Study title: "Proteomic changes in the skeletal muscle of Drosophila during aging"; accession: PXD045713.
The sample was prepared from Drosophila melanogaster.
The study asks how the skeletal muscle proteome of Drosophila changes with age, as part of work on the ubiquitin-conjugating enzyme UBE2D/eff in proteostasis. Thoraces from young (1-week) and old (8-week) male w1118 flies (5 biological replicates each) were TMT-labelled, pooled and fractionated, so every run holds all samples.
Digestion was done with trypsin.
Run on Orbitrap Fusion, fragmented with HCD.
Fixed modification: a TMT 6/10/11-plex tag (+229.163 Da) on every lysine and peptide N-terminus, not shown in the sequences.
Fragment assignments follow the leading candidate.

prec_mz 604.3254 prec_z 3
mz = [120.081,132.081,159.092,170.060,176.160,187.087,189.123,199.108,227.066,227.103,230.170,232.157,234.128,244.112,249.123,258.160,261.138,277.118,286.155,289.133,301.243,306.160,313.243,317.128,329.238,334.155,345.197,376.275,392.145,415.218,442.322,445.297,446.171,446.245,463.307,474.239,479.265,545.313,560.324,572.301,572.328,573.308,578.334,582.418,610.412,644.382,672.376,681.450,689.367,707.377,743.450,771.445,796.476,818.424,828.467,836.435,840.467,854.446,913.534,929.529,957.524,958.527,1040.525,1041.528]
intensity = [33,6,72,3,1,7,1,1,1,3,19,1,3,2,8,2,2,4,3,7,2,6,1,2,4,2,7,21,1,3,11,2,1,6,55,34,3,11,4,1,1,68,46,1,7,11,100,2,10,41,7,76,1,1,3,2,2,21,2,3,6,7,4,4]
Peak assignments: y1 376.275 | y2 463.307 | y2 2+ 232.157 | y3 578.334 | y4 707.377 | y5 854.446 | y6 1040.525 | b1 345.197 | b2 474.239 | b3 573.308 | b4 672.376 | b5 771.445 | b6 957.524 | y2-H2O 445.297 | y3-H2O 560.324 | y4-H2O 689.367 | y5-H2O 836.435 | a2 446.245 | a3 545.313 | a4 644.382 | a5 743.450 | a6 929.529 | int(FE-CO) 249.123 | int(VW-CO) 258.160 | int(FE) 277.118 | int(VW) 286.155 | int(WF-CO) 306.160 | int(WF) 334.155 | int(FED) 392.145 | imm(F) 120.081 | imm(W) 159.092 | cleaved tag 230.170 | b6 isotope 958.527 | y6 isotope 1041.528
Candidates:
  DEVVVWFEDSK: 0.99
Precursor mass error: -0.6 ppm; Explained intensity: 89%; Bond coverage: 10 of 10